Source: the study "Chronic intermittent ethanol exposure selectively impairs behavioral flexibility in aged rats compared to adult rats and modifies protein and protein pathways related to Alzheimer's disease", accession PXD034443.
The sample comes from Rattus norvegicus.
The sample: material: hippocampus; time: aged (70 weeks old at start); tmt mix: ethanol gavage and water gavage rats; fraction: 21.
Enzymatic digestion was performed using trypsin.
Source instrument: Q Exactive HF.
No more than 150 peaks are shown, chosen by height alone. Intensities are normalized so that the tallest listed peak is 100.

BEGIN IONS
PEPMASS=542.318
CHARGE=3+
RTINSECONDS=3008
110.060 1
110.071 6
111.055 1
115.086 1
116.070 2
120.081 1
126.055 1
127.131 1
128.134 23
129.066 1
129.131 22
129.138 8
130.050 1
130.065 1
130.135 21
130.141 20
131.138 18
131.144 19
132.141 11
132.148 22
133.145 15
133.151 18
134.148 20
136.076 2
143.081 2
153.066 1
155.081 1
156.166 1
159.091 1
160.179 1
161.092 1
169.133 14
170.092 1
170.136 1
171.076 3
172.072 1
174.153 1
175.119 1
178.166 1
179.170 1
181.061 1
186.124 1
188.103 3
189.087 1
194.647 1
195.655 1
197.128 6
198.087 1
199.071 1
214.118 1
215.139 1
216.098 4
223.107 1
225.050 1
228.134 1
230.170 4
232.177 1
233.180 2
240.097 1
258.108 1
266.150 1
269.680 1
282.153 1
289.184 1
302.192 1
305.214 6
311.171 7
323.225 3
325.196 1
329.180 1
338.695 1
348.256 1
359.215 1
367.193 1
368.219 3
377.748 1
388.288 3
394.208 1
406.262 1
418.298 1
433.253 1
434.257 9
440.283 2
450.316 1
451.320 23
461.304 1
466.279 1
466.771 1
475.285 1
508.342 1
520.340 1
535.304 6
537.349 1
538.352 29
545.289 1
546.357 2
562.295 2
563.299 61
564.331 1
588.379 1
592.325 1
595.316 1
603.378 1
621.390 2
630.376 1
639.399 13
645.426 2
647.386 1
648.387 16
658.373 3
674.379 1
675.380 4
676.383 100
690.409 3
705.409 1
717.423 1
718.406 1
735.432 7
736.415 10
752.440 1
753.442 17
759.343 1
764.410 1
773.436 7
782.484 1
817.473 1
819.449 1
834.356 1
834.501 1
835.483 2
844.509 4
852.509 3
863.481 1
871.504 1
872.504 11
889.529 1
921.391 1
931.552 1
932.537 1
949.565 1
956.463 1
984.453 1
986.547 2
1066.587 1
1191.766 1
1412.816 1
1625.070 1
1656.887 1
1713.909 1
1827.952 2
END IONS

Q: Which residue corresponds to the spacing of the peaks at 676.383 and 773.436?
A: The distance between the peaks is 97.053, which fits the residue mass of proline (P), 97.053.

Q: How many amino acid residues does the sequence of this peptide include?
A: 9 residues long.

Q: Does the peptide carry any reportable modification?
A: Reportable modification: yes; a TMTpro tag on the N-terminus and a TMTpro tag on K9.

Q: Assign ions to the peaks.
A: y1 = 451.320, y2 = 538.352, y2++ = 269.680, y3 = 639.399, y4 = 753.442, y5 = 852.509, y6 = 949.565, y6++ = 475.285, b1 = 434.257, b2 = 563.299, b3 = 676.383, b4 = 773.436, b5 = 872.504, b6 = 986.547, y2-H2O = 520.340, y3-H2O = 621.390, y4-H2O = 735.432, y4-NH3 = 736.415, y4-H2O++ = 368.219, y5-H2O = 834.501, y5-NH3 = 835.483, y6-H2O = 931.552, y6-NH3 = 932.537, y6-H2O++ = 466.279, y6-NH3++ = 466.771, b2-H2O = 545.289, b3-H2O = 658.373, a1 = 406.262, a2 = 535.304, a3 = 648.387, a5 = 844.509, internal TS-CO = 161.092, internal PV-CO = 169.133, internal TS-H2O = 171.076, internal VN-CO = 186.124, internal NT-CO = 188.103, internal TS = 189.087, internal PV = 197.128, internal NT-H2O = 198.087, internal VN = 214.118, internal NT = 216.098, internal PVN = 311.171, cleaved tag = 305.214, reporter ion = 127.131, reporter ion = 128.134, reporter ion = 129.131, reporter ion = 129.138, reporter ion = 130.135, reporter ion = 130.141, reporter ion = 131.138, reporter ion = 131.144, reporter ion = 132.141, reporter ion = 132.148, reporter ion = 133.145, reporter ion = 133.151, reporter ion = 134.148, internal PV-CO isotope = 170.136

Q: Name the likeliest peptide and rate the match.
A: [TMTpro]-EELPVNTSK[TMTpro]
Chance of being right: 0.99